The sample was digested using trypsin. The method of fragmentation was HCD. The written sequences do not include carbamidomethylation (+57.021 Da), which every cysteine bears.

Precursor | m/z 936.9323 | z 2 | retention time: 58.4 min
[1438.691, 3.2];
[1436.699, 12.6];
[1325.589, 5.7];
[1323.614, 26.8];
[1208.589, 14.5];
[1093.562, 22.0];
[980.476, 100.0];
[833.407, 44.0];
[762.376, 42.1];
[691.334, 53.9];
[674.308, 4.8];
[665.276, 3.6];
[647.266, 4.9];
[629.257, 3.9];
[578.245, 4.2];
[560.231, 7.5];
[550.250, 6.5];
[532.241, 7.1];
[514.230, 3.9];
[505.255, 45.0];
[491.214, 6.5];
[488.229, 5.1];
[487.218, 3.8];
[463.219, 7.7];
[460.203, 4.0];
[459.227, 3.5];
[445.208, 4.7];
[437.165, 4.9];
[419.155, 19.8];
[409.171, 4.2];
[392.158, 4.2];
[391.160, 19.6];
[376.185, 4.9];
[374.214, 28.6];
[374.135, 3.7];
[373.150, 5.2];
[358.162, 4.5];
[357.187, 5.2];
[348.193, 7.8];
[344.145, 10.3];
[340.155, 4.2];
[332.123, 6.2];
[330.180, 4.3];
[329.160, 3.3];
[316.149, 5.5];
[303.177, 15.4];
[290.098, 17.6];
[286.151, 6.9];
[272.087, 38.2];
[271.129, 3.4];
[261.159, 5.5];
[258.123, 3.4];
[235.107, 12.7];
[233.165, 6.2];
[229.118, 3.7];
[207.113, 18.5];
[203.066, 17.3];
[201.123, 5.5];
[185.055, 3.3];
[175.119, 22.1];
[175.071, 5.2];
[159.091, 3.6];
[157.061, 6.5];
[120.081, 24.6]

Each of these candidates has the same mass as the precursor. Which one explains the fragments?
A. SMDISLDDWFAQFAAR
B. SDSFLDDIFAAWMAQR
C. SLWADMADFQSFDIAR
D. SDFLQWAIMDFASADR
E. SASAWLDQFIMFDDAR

SDSFLDDIFAAWMAQR, choice B. Matched ions (b and y): 1 for A, 17 for B, 2 for C, 4 for D and 1 for E.

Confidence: near certain
Ions assigned:
- imm. F, 120.081
- imm. W, 159.091
- a2, 175.071
- y1, 175.119
- b2-H2O, 185.055
- int. LD-CO, 201.123
- b2, 203.066
- int. SF-CO, 207.113
- int. LD, 229.118
- int. FL-CO, 233.165
- int. SF, 235.107
- int. AW, 258.123
- int. FL, 261.159
- b3-H2O, 272.087
- y2-NH3, 286.151
- b3, 290.098
- y2, 303.177
- int. AAW, 329.160
- int. SFL-H2O, 330.180
- int. LDD, 344.145
- int. SFL, 348.193
- y3-NH3, 357.187
- y3, 374.214
- int. FLD, 376.185
- a4, 409.171
- b4-H2O, 419.155
- b4, 437.165
- int. AAWM, 460.203
- int. DSFL, 463.219
- y4-NH3, 488.229
- int. FLDD, 491.214
- y4, 505.255
- b5-H2O, 532.241
- b5, 550.250
- b6-H2O, 647.266
- b6, 665.276
- y5-NH3, 674.308
- y5, 691.334
- y6, 762.376
- y7, 833.407
- y8, 980.476
- y9, 1093.562
- y10, 1208.589
- y11, 1323.614
- y12, 1436.699